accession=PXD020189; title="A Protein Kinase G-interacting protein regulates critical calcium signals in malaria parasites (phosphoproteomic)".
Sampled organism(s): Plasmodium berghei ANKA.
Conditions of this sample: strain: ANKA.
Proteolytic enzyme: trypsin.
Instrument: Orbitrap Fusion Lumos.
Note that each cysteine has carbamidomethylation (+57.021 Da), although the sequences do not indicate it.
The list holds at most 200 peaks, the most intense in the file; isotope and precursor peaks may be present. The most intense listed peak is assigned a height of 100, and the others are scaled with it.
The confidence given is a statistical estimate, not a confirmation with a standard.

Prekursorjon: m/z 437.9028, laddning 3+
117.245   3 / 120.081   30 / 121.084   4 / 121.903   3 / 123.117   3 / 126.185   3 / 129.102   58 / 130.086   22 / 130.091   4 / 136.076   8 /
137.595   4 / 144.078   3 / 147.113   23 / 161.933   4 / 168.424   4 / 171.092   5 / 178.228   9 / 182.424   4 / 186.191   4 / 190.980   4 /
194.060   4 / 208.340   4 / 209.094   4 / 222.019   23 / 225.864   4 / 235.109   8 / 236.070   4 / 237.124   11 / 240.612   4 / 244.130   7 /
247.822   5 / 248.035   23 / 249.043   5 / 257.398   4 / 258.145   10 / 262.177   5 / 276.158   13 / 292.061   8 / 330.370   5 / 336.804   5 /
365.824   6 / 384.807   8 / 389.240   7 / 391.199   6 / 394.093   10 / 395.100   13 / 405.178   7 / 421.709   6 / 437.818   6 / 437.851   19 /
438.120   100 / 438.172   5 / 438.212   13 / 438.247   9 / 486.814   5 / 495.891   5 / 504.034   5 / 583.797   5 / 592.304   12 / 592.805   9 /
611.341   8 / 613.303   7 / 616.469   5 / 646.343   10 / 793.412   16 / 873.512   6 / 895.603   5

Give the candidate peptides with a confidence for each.
1) KFDKFEQIEK	confident, 99%

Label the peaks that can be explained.
* 147.113 = y1
* 276.158 = y2
* 389.240 = y3
* 646.343 = y5
* 793.412 = y6
* 592.304 = y9^2
* 391.199 = b3
* 129.102 = y1-18
* 130.086 = y1-17
* 258.145 = y2-18
* 583.797 = y9-17^2
* 405.178 = internal FEQ
* 120.081 = imm F
* 121.084 = imm F+i
* 592.805 = y9^2+i

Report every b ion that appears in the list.
b3.

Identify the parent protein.
non-specific serine/threonine protein kinase (PBANKA_0401100, A0A509ADR3), residues 1252 to 1261.

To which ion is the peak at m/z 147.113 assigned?
The annotation at m/z 147.113 is y1, which stands for the last residue (K), charge 1+.

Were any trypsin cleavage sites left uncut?
Yes, 2: after K1 and K4.